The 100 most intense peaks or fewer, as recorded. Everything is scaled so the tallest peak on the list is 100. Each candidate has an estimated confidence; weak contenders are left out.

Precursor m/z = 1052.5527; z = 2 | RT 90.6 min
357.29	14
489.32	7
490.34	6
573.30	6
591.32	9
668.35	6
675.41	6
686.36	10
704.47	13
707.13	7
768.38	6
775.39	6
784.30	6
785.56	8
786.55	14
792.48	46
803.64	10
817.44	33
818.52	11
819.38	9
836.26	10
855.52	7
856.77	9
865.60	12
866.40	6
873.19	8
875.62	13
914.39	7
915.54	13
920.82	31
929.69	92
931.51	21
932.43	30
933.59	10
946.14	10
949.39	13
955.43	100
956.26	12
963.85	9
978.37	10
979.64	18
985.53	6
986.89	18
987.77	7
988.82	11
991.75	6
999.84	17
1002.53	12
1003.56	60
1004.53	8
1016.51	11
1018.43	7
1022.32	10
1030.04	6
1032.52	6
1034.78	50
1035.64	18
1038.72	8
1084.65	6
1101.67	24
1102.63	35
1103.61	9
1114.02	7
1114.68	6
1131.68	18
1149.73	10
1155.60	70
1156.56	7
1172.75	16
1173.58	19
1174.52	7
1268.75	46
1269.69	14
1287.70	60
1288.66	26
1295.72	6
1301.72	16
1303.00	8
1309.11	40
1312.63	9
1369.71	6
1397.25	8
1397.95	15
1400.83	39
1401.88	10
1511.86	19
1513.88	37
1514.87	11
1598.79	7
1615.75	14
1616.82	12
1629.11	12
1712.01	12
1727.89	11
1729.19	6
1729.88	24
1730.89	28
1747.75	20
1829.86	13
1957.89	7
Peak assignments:
  357.29 b(3)-H2O
  489.32 y(4)
  573.30 b(5)-H2O
  591.32 b(5)
  675.41 y(6)
  686.36 b(6)-H2O
  704.47 b(6)
  785.56 y(7)-H2O
  817.44 b(7)
  818.52 b(7) iso1
  865.60 y(16)²⁺
  914.39 b(8)-NH3
  915.54 y(8)-NH3 or b(17)²⁺
  929.69 y(17)²⁺
  931.51 b(8)
  932.43 y(8)
  933.59 y(8) iso1
  979.64 b(18)²⁺
  1002.53 b(9)
  1003.56 y(9)
  1004.53 y(9) iso1
  1101.67 b(10)
  1102.63 y(10)
  1103.61 y(10) iso1
  1155.60 b(11)-NH3
  1172.75 b(11)
  1173.58 y(11)
  1174.52 y(11) iso1
  1287.70 y(12)
  1288.66 y(12) iso1
  1301.72 b(12)
  1400.83 y(13)
  1401.88 y(13) iso1
  1513.88 y(14)
  1514.87 y(14) iso1
  1598.79 b(15)-NH3
  1615.75 b(15)
  1616.82 b(15) iso1
  1729.88 y(16)
  1730.89 y(16) iso1
  1829.86 b(17)
  1957.89 b(18)
Potential peptides:
#1 MN[Deamidated]KTDLINAVAEQADLTKK [0.98]
Formula: C89H154N24O32S | Explained intensity: 52% | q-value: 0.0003 | Protein: DNA-binding protein HU (hup, Q99U17) | Order taken from the database: M1-N2, T4-D5, A14-D15, L16-T17

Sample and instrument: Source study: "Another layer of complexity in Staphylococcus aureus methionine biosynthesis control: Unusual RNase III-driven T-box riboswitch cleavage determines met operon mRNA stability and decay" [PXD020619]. The origin of the sample is Staphylococcus aureus subsp. aureus str. Newman. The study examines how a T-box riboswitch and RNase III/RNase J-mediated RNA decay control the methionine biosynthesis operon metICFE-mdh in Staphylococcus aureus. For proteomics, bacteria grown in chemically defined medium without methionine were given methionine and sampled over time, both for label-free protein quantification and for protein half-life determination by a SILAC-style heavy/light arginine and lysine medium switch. Conditions of this sample: strain: Newman; material: cells; medium: chemically defined medium without methionine; treatment: methionine addition after methionine deprivation; dose: 10 mM methionine; time: 240 min after methionine addition; method: Orbitrap Elite, label-free. The protein sample was treated with trypsin for digestion. Spectra were acquired by CID fragmentation. MS2 resolution: low (0.5 m/z tolerance).